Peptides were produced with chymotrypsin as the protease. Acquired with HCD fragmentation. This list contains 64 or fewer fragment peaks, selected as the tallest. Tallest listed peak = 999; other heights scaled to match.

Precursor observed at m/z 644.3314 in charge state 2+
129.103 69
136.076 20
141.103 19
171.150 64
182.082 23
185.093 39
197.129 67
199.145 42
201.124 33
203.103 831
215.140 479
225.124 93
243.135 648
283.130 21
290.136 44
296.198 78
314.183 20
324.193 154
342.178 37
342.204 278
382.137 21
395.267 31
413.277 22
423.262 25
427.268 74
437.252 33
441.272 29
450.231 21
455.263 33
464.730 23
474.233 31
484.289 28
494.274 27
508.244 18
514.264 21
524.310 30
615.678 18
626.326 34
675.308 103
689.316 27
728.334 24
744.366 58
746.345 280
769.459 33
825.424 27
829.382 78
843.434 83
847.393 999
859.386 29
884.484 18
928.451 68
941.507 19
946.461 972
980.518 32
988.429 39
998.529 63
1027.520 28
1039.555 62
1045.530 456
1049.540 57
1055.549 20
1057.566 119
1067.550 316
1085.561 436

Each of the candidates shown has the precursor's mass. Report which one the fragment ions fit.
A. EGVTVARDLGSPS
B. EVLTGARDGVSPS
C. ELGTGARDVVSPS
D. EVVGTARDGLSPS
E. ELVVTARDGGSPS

Option: E; peptide: ELVVTARDGGSPS. In terms of matched b and y ions, the counts are 5 for A, 7 for B, 7 for C, 4 for D and 15 for E.

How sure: firm
Matched peaks: int(VV-CO) = 171.15, y2-H2O = 185.09, int(VV) = 199.15, int(VT) = 201.12, y2 = 203.10, a2 = 215.14, b2-H2O = 225.12, b2 = 243.14, y3 = 290.14, b3-H2O = 324.19, b3 = 342.20, a4 = 413.28, b4-H2O = 423.26, b4 = 441.27, y10-H2O++ = 464.73, y11-H2O++ = 514.26, b5-H2O = 524.31, y7 = 675.31, y8-H2O = 728.33, y8 = 746.35, b7 = 769.46, y9-H2O = 829.38, y9 = 847.39, b8 = 884.48, y10-H2O = 928.45, b9 = 941.51, y10 = 946.46, b10-H2O = 980.52, b10 = 998.53, y11-H2O = 1027.52, y11 = 1045.53, a11 = 1057.57, b11-H2O = 1067.55, b11 = 1085.56